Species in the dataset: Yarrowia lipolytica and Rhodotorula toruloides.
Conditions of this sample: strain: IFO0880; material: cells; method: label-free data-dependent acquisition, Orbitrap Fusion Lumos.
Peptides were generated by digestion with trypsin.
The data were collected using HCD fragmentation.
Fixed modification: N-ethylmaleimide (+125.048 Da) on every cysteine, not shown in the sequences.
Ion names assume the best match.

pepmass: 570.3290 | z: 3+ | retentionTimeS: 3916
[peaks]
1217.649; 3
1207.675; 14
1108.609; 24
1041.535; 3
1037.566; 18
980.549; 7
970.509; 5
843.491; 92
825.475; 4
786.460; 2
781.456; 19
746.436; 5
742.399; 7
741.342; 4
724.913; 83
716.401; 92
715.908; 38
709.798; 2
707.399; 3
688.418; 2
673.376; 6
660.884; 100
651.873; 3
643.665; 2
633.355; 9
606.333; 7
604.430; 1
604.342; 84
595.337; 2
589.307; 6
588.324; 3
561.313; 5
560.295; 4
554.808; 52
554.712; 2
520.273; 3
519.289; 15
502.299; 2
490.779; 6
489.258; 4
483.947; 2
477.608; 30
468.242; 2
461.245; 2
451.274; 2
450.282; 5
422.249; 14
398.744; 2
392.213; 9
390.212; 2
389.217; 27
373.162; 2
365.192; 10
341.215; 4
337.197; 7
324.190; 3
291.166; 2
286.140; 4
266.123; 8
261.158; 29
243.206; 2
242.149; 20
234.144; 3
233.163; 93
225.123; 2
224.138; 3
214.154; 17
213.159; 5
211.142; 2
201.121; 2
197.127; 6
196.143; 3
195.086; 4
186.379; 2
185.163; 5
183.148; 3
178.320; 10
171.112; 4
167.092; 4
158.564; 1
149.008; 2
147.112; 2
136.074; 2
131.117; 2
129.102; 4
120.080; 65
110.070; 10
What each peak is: 147.112 y1 +K | 234.144 y2 +S | 291.166 y3 +G | 392.213 y4 +T | 520.273 y5 +Q | 633.355 y6 +L | 746.436 y7 +L | 843.491 y8 +P | 422.249 y8^2 | 980.549 y9 +H | 490.779 y9^2 | 1037.566 y10 +G | 519.289 y10^2 | 1108.609 y11 +A | 554.808 y11^2 | 1207.675 y12 +V | 604.342 y12^2 | 660.884 y13^2 +I | 724.913 y14^2 +Q | 781.456 y15^2 +L | 261.158 b2 +FL | 389.217 b3 +Q | 502.299 b4 +I | 129.102 y1-18 | 825.475 y8-18 | 595.337 y12-18^2 | 651.873 y13-18^2 | 715.908 y14-18^2 | 716.401 y14-17^2 | 233.163 a2 | 167.092 internal GH-28 | 171.112 internal VA | 183.148 internal PL-28 | 185.163 internal IV-28 | 195.086 internal GH | 211.142 internal PL | 213.159 internal IV | 214.154 internal LQ-28 | 242.149 internal LQ | 266.123 internal AGH | 341.215 internal QIV | 365.192 internal VAGH | 110.070 imm H | 120.080 imm F
Possible sequences:
  FLQIVAGHPLLQTGSK [0.99]
Modified residues: none; Molecular formula: C79H129N21O21; Calculated monoisotopic mass: 1707.9672 Da; Mass error: -1.2 ppm; Intensity explained: 85%; Bonds covered: 15 of 15; Neutral mass: 1707.965 Da